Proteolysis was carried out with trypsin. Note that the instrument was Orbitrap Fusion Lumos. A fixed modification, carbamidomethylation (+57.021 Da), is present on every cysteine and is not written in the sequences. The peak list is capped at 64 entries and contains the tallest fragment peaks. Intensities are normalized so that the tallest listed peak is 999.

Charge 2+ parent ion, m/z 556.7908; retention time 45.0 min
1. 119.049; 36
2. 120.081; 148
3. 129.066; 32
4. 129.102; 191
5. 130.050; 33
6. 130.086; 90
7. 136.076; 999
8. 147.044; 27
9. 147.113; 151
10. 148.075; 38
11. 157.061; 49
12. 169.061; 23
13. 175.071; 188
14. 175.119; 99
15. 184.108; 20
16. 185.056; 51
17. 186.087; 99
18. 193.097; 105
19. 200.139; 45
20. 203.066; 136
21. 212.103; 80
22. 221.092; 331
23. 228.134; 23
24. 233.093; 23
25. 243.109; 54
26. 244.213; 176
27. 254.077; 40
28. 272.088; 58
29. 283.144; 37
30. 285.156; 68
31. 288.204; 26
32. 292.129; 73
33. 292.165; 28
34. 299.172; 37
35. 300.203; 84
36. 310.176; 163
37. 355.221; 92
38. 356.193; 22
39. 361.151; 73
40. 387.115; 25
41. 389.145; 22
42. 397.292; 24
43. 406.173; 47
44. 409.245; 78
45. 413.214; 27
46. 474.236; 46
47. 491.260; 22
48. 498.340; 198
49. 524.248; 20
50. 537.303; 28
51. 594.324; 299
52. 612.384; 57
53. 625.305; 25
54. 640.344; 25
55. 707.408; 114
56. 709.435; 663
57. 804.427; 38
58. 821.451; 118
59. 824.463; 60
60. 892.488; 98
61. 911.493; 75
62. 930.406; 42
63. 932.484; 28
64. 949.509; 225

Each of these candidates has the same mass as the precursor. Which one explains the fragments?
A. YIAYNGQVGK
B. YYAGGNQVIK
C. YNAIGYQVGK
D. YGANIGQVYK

YGANIGQVYK, labeled D.

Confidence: 0.99
Marked peaks: y1 147.11 | y2 310.18 | y3 409.25 | y4 537.30 | y5 594.32 | y6 707.41 | y7 821.45 | y8 892.49 | y9 949.51 | b2 221.09 | b3 292.13 | b4 406.17 | y1-H2O 129.10 | y1-NH3 130.09 | y2-H2O 292.17 | y7-NH3 804.43 | y9-NH3 932.48 | b4-NH3 389.15 | a2 193.10 | int. GA 129.07 | int. AN 186.09 | int. NI-CO 200.14 | int. NI 228.13 | int. GAN 243.11 | int. NIG 285.16 | int. ANI 299.17 | int. GANI 356.19 | int. NIGQ 413.21 | immonium Y 136.08
Looks chimeric with: DSSDPNPLIR [z=2] - y1 175.12 | b2 203.07 | y2 288.20 | y4 498.34 | y5 612.38 | y6 709.44 | y7 824.46 | y8 911.49